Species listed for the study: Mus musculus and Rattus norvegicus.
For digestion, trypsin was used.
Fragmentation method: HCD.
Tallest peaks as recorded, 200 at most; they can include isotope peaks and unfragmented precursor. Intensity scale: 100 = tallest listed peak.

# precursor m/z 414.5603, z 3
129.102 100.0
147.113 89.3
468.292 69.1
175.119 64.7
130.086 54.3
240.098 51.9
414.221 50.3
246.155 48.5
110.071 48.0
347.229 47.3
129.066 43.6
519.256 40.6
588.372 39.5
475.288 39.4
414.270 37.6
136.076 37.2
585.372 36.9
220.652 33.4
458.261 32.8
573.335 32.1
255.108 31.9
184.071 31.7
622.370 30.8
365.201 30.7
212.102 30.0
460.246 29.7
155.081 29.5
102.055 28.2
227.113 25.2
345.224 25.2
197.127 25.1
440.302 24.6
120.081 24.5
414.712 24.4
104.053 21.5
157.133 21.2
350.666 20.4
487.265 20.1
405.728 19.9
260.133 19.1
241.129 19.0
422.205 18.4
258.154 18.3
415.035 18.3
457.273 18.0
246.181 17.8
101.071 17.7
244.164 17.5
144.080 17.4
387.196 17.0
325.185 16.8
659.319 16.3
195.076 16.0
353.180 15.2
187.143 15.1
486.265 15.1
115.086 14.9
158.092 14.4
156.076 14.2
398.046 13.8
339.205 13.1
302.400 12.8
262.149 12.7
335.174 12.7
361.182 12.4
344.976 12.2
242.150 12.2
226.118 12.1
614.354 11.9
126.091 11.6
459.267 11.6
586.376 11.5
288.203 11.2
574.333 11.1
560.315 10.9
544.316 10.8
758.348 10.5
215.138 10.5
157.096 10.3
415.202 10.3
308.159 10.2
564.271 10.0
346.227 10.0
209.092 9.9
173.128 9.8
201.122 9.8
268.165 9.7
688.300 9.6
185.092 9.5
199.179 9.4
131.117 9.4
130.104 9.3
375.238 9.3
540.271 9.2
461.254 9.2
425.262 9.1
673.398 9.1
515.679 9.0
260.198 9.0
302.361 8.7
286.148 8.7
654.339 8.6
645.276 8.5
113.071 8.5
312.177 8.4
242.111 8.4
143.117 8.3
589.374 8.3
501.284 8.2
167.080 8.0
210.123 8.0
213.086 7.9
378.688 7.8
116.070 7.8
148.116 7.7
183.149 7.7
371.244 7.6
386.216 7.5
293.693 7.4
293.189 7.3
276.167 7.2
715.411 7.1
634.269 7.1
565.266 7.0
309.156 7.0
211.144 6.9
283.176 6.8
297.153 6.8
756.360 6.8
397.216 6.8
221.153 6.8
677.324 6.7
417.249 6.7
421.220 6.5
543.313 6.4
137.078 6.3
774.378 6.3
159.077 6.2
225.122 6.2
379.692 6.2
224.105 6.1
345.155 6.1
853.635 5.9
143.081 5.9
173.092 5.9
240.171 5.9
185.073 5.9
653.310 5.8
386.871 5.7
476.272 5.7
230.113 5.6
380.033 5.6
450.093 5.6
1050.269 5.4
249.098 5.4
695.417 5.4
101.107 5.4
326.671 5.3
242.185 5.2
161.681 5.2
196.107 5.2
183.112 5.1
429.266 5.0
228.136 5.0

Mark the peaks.
147.113 y1, 335.174 y3, 422.205 y4, 519.256 y5, 260.133 y5(2+), 677.324 y7, 774.378 y8, 258.154 b2, 468.292 b4, 283.176 b5(2+), 622.370 b6, 129.102 y1-18, 130.086 y1-17, 659.319 y7-18, 378.688 y8-18(2+), 241.129 b2-17, 440.302 a4, 101.107 Imm-K, 104.053 Imm-M, 130.104 y1-18 13C, 148.116 y1 13C

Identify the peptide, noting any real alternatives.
{"TRPLPGTPSGMK": 0.99}

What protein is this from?
Cytospin-B (Specc1, Q5SXY1, Mus musculus), residues 22 to 33 (shared; other genes: 1).

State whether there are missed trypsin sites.
No missed cleavages.